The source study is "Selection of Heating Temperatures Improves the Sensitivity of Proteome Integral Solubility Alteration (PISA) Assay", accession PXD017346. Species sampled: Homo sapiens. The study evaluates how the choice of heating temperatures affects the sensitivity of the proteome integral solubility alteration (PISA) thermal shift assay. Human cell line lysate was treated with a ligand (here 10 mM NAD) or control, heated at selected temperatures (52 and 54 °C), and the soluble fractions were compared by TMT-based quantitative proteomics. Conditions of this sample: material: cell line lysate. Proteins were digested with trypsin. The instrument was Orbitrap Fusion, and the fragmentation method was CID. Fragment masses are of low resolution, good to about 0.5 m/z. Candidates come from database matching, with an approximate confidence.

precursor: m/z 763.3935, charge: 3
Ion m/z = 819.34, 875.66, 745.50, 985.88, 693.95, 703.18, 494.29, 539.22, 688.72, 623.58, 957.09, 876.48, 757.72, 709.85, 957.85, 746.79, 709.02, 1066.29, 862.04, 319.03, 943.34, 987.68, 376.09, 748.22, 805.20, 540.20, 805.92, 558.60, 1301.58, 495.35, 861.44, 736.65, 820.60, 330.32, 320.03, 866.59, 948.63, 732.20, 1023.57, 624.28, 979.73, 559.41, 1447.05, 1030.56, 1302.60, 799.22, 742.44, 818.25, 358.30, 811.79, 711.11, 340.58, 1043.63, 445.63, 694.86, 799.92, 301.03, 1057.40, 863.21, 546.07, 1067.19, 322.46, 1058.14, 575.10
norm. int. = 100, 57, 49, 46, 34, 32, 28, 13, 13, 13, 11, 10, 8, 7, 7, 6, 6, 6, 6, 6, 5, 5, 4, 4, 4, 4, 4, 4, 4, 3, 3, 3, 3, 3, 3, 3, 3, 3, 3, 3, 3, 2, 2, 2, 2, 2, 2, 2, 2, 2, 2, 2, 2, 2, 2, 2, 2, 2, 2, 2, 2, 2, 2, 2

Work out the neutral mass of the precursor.
2287.159 Da [(m/z − 1.00728) × 3].

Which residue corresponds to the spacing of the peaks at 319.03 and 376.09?
The interval measures 57.06 and matches glycine (G), residue mass 57.02.

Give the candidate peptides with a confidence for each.
#1 [+229.1629]-TK[+229.1629]PSDEEMLFIYGHY (99%)

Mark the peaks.
- y2, 319.03
- y3, 376.09
- b5^2, 494.29
- y4, 539.22
- y4 isotope, 540.20
- b7^2, 623.58
- b8^2 or b2, 688.72
- b14^3, 703.18
- y11^2, 709.02
- b9^2, 745.50
- b10^2, 819.34
- b11^2, 875.66
- b12^2, 957.09
- y14^2, 979.73
- b13^2, 985.88
- b5, 987.68
- y8, 1043.63
- y10, 1301.58
- y10 isotope, 1302.60

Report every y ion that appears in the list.
y2, y3, y4, y8, y10, y11 and y14.

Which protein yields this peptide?
Acyl-CoA-binding protein (DBI, P07108), residues 18 to 32.